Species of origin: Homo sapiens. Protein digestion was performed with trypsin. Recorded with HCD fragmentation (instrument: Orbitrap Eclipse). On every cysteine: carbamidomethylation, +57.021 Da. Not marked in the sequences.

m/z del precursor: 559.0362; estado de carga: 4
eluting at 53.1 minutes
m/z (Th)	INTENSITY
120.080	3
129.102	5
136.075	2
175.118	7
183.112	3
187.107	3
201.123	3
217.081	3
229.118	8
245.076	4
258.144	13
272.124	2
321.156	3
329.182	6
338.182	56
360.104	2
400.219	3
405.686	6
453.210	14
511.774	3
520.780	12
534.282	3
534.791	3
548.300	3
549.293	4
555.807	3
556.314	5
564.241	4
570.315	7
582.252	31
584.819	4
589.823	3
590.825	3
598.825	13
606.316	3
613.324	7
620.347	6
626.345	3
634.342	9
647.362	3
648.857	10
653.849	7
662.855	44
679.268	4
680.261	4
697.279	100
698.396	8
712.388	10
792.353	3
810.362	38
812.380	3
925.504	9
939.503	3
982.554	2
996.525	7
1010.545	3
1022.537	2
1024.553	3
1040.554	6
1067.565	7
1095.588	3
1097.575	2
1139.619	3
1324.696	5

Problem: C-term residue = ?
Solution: Arginine (R).

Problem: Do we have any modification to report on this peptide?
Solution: The answer is no.

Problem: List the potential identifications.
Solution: {"SGLAAKHFIDVGAGVIDEDYR": "99%"}

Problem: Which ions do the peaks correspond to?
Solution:
m/z 120.080: imm(F)
m/z 136.075: imm(Y)
m/z 175.118: y1
m/z 201.123: int. ID-CO
m/z 217.081: int. DE-CO
m/z 229.118: int. ID
m/z 245.076: int. DE
m/z 258.144: b3
m/z 272.124: int. DVG
m/z 321.156: y2-NH3
m/z 329.182: b4
m/z 338.182: y2
m/z 360.104: int. DED
m/z 400.219: b5
m/z 405.686: y6 2+
m/z 453.210: y3
m/z 511.774: b10-H2O 2+
m/z 520.780: b10 2+
m/z 564.241: y4-H2O
m/z 570.315: b11 2+
m/z 582.252: y4
m/z 589.823: b12-H2O 2+
m/z 598.825: b12 2+
m/z 634.342: b13 2+
m/z 647.362: b7-H2O
m/z 653.849: b14-H2O 2+
m/z 662.855: b14 2+
m/z 679.268: y5-H2O
m/z 697.279: y5
m/z 712.388: b15 2+
m/z 792.353: y6-H2O
m/z 810.362: y6
m/z 1022.537: b10-H2O
m/z 1040.554: b10
m/z 1139.619: b11
m/z 1324.696: b14

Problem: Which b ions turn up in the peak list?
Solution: b3, b4, b5, b10, b11, b12, b13, b14 and b15.

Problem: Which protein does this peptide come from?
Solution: Deoxyuridine 5'-triphosphate nucleotidohydrolase, mitochondrial (DUT, P33316), residues 174 to 194.

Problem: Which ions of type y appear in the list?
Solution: y1, y2, y3, y4, y5 and y6.